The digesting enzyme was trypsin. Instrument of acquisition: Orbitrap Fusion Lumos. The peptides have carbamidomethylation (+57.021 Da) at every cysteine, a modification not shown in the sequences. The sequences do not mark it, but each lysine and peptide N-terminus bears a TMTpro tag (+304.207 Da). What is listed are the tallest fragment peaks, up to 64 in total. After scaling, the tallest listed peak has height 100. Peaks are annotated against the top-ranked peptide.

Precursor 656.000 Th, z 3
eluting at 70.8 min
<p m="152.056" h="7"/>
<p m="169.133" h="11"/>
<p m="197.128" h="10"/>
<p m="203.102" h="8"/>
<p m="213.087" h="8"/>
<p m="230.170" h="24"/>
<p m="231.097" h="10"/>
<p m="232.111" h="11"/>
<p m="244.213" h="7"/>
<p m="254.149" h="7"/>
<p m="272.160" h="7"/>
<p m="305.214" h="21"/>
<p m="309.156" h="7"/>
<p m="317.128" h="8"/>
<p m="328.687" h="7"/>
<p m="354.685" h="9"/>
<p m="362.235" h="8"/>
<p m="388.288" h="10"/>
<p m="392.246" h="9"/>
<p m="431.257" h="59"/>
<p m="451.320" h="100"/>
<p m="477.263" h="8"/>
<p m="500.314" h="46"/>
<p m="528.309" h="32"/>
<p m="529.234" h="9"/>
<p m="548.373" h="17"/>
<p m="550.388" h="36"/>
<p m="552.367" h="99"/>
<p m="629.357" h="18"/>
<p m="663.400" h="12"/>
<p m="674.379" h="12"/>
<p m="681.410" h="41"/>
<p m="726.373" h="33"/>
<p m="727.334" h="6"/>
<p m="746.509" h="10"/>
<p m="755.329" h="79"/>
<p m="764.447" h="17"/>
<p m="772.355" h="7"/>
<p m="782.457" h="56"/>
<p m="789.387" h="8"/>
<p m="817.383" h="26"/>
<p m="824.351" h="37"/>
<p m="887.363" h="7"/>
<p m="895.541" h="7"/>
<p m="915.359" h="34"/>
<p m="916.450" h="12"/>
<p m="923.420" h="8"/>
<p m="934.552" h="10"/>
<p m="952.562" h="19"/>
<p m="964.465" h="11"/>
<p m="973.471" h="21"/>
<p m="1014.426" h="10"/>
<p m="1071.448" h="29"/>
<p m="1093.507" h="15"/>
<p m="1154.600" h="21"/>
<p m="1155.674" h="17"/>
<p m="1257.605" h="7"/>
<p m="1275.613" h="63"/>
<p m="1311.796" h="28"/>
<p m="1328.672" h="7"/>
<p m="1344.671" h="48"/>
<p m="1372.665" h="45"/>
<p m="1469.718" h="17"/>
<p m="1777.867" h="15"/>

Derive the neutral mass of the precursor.
In daltons, 1964.978, from (m/z − 1.00728) × 3.

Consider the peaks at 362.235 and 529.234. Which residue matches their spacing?
The two peaks differ by 166.999; this matches serine (S) with phosphorylation, residue mass 166.998.

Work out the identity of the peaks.
451.320 → y1 +K
552.367 → y2 +T
681.410 → y3 +E
782.457 → y4 +T
895.541 → y5 +L
952.562 → y6 +G
362.235 → b1 +G
529.234 → b2 +S[Phospho]
755.329 → b4 +PE
915.359 → b5 +C
1014.426 → b6 +V
1071.448 → b7 +G
663.400 → y3-H2O
764.447 → y4-H2O
934.552 → y6-H2O
431.257 → b2-H3PO4
528.309 → b3-H3PO4
817.383 → b5-H3PO4
916.450 → b6-H3PO4
973.471 → b7-H3PO4
727.334 → a4
887.363 → a5
203.102 → TE-CO internal
213.087 → TE-H2O internal
231.097 → TE internal
254.149 → GLT-H2O internal
272.160 → GLT internal
317.128 → CVG internal
305.214 → cleaved tag

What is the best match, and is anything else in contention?
GS[Phospho]PECVGLTETK (prob. 99%)

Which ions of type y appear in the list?
y1, y2, y3, y4, y5 and y6.

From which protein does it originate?
Stromal interaction molecule 2 (Stim2, P83093), residues 649 to 660.